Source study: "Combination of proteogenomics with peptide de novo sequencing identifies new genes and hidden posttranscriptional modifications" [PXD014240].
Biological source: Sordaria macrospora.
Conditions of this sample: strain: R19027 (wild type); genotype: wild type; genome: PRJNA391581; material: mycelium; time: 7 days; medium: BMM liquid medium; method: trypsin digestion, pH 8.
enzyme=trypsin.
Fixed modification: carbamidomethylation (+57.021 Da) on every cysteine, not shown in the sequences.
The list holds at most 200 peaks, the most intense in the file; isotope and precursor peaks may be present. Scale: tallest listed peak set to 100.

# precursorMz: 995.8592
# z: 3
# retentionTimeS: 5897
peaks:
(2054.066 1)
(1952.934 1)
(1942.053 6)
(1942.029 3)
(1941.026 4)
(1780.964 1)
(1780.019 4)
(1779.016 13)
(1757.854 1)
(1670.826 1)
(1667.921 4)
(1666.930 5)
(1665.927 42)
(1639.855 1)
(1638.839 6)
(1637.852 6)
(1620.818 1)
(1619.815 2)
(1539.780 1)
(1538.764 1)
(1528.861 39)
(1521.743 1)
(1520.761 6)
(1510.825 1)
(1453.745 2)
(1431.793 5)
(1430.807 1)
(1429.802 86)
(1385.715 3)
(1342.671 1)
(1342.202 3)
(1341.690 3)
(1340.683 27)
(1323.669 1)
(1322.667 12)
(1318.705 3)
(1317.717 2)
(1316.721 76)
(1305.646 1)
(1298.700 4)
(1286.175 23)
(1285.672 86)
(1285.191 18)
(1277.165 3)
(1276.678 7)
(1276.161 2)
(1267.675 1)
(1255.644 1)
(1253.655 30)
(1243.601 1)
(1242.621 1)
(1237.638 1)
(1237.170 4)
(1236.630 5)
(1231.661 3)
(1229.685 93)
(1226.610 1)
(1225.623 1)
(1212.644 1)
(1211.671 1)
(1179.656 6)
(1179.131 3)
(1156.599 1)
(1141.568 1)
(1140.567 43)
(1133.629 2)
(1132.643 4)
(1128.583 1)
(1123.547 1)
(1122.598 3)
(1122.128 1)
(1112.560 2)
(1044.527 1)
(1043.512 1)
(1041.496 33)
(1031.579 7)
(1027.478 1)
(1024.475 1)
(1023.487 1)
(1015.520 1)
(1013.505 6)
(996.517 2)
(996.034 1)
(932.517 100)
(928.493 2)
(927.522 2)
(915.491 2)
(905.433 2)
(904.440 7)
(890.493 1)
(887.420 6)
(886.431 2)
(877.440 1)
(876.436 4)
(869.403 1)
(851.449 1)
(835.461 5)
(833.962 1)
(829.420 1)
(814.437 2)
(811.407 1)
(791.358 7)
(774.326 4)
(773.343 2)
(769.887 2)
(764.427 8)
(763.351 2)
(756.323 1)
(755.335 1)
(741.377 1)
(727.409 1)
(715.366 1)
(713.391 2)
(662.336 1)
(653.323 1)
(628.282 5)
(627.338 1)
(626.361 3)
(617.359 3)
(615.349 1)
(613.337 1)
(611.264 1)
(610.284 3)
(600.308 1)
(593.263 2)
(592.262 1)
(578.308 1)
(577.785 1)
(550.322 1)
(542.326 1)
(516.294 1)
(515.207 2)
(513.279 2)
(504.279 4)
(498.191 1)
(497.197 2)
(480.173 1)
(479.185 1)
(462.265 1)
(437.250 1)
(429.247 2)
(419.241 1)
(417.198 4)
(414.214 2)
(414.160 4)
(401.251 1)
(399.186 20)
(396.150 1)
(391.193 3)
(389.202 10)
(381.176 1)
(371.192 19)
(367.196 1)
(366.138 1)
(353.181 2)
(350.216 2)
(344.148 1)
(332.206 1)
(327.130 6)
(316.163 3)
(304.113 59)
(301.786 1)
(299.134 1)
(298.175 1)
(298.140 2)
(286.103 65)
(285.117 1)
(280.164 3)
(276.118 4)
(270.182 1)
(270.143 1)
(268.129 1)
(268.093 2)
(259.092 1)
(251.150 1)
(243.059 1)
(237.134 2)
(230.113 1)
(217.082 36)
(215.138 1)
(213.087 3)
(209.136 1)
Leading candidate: TDSLPDNSTLYLHVLSPTVPAFILSER
Certainty: confident, 99%
Intensity explained: 62%; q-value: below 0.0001; Observed mass: 2984.556 Da
What each peak is: 391.19 = y(3) | 504.28 = y(4) | 617.36 = y(5) | 764.43 = y(6) | 835.46 = y(7) | 932.52 = y(8) | 1031.58 = y(9) | 516.29 = y(9)^2+ | 1132.64 = y(10) | 1229.69 = y(11) | 615.35 = y(11)^2+ | 1316.72 = y(12) | 1429.80 = y(13) | 1528.86 = y(14) | 1665.93 = y(15) | 1779.02 = y(16) | 1942.05 = y(17) | 1122.13 = y(20)^2+ | 1179.13 = y(21)^2+ | 1285.19 = y(23)^2+ | 217.08 = b(2) | 304.11 = b(3) | 417.20 = b(4) | 2054.07 = b(19) | 915.49 = y(8)-17 | 1211.67 = y(11)-18 | 1212.64 = y(11)-17 | 1298.70 = y(12)-18 | 1276.16 = y(23)-18^2+ | 1276.68 = y(23)-17^2+ | 286.10 = b(3)-18 | 399.19 = b(4)-18 | 611.26 = b(6)-18 | 1538.76 = b(14)-18 | 769.89 = b(14)-18^2+ | 276.12 = a(3) | 389.20 = a(4) | 213.09 = internal PD | 215.14 = internal TL | 237.13 = internal HV | 251.15 = internal LH | 280.16 = internal SLP-18 | 298.18 = internal SLP | 316.16 = internal PAF | 327.13 = internal PDN | 350.22 = internal LHV | 414.16 = internal PDNS | 414.21 = internal YLH | 429.25 = internal PAFI | 437.25 = internal HVLS | 513.28 = internal YLHV | 515.21 = internal PDNST | 613.34 = internal PTVPAF | 1317.72 = y(12) isotope | 1430.81 = y(13) isotope | 1539.78 = b(14)-18 isotope | 1666.93 = y(15) isotope | 1667.92 = y(15) 2nd isotope | 1780.02 = y(16) isotope